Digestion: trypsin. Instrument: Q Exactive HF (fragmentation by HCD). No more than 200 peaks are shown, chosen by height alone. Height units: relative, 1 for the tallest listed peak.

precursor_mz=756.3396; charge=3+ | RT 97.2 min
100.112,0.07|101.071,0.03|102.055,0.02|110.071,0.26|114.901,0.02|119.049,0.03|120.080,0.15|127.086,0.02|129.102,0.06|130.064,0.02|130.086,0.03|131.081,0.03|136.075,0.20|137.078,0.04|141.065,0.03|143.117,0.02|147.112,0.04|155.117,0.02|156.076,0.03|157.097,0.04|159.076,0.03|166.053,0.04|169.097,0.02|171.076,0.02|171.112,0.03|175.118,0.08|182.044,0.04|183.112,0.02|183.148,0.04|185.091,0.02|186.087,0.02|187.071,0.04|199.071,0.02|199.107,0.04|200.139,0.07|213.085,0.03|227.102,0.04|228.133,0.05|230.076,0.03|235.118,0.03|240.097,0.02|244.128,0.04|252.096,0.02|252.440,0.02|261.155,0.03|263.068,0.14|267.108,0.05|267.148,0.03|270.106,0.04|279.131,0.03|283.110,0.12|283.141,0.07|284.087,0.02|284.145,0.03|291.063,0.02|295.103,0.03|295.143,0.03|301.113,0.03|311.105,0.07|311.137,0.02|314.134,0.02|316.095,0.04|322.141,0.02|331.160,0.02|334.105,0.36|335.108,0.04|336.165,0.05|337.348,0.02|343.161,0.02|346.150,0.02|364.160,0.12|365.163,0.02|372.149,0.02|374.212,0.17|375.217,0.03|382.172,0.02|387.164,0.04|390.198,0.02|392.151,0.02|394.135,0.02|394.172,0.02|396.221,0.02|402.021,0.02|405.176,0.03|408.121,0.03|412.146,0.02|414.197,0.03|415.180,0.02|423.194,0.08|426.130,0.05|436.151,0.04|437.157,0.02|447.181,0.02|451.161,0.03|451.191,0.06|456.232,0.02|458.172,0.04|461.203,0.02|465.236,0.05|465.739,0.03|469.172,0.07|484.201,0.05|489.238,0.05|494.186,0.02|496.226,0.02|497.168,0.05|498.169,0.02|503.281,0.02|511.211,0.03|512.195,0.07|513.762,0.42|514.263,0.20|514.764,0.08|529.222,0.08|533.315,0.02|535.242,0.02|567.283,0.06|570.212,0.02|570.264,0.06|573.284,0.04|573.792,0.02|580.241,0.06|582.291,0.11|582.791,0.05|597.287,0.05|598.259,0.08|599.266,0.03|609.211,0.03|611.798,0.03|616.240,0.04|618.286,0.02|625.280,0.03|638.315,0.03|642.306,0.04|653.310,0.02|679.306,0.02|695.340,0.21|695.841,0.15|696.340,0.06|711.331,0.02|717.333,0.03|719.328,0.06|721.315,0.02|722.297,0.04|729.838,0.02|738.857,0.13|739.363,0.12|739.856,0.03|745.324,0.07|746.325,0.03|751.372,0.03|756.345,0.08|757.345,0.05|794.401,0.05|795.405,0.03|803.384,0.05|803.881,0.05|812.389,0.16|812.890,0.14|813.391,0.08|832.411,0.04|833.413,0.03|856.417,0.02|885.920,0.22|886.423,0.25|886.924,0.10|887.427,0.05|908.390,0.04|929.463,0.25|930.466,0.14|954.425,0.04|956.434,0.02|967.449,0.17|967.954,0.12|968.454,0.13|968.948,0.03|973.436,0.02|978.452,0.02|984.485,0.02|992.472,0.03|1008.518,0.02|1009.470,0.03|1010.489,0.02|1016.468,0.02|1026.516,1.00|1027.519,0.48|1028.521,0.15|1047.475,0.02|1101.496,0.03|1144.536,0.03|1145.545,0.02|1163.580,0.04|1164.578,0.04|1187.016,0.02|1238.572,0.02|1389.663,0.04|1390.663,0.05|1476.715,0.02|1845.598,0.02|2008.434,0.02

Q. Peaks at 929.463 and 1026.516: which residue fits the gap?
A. The distance between the peaks is 97.053, which fits the residue mass of proline (P), 97.053.

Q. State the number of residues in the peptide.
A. 19 residues long.

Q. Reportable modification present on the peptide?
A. Yes, specifically oxidation on M3.

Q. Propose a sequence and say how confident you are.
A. ADM(+15.99)YFFSPEHPPLTEDAQR
Chance of being right: 0.99

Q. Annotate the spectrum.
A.
| m/z | ion |
|---|---|
| 1026.52 | y9 |
| 1027.52 | y9 13C |
| 513.76 | y9(2+) |
| 334.11 | b3 |
| 110.07 | immonium H |
| 886.42 | y15(2+) 13C |
| 929.46 | y8 |
| 885.92 | y15(2+) |
| 695.34 | y12(2+) |
| 136.08 | immonium Y |
| 514.26 | y9(2+) 13C |
| 967.45 | y16(2+) |
| 374.21 | y3 |
| 812.39 | y14(2+) |
| 120.08 | immonium F |
| 1028.52 | y9 13C2 |
| 695.84 | y12(2+) 13C |
| 812.89 | y14(2+) 13C |
| 263.07 | int. DM(+15.99) |
| 930.47 | y8 13C |
| 968.45 | y16(2+) 13C2 |
| 738.86 | y13(2+) |
| 739.36 | y13(2+) 13C |
| 283.11 | int. M(+15.99)Y-28 |
| 967.95 | y16(2+) 13C |
| 364.16 | int. PEH |
| 582.29 | y10(2+) |
| 886.92 | y15(2+) 13C2 |
| 514.76 | y9(2+) 13C2 |
| 813.39 | y14(2+) 13C2 |
| 175.12 | y1 |
| 283.14 | int. YF-28 |
| 469.17 | a4 |
| 311.11 | int. M(+15.99)Y |
| 719.33 | y6 |
| 696.34 | y12(2+) 13C2 |
| 580.24 | b5-64 |
| 451.19 | int. SPEH |
| 1390.66 | y12 13C |
| 803.38 | y14-18(2+) |
| 426.13 | int. DM(+15.99)Y |
| 803.88 | y14-18(2+) 13C |
| 887.43 | y15(2+) 13C3 |
| 267.11 | int. EH |
| 465.24 | y8(2+) |
| 582.79 | y10(2+) 13C |
| 489.24 | y4 |
| 497.17 | b4 |
| 1389.66 | y12 |
| 832.41 | y7 |
| 458.17 | int. M(+15.99)YF |
| 270.11 | b3-64 |
| 335.11 | b3 13C |
| 573.28 | y10-18(2+) |
| 187.07 | b2 |
| 137.08 | immonium Y 13C |
| 227.10 | int. PE |
| 1163.58 | y10 |
| 157.10 | int. SP-28 |
| 1164.58 | y10 13C |
| 199.11 | int. PE-28 |
| 316.10 | b3-18 |
| 235.12 | int. HP |
| 968.95 | y16(2+) 13C3 |
| 465.74 | y8(2+) 13C |
| 267.15 | int. FF-28 |
| 159.08 | a2 |
| 833.41 | y7 13C |
| 295.14 | int. FF |
| 284.15 | int. YF-28 13C |
| 101.07 | immonium Q |
| 375.22 | y3 13C |
| 185.09 | int. SP |
| 382.17 | int. FFS |
| 498.17 | b4 13C |
| 311.14 | int. YF |
| 102.06 | immonium E |
| 346.15 | int. PEH-18 |
| 618.29 | y5 |
| 314.13 | int. SPE |
| 456.23 | y8-18(2+) |
| 653.31 | int. PPLTED |
| 461.20 | int. FSPE |
| 365.16 | int. PEH 13C |

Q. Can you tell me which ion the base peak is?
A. The m/z 1026.516 peak is y9, meaning the last 9 residues (PPLTEDAQR), charge 1+.

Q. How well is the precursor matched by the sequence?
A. The theoretical value, m/z 756.3406, yields a relative error of -1.4 ppm.

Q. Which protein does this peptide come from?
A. ATP-dependent Clp protease ATP-binding subunit CLPT2, chloroplastic (CLPT2, Q8GW78, Arabidopsis thaliana), residues 159 to 177 (other genes whose proteins hold it: 2).

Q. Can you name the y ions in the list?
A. y1, y3, y4, y5, y6, y7, y8, y9, y10, y12, y13, y14, y15 and y16.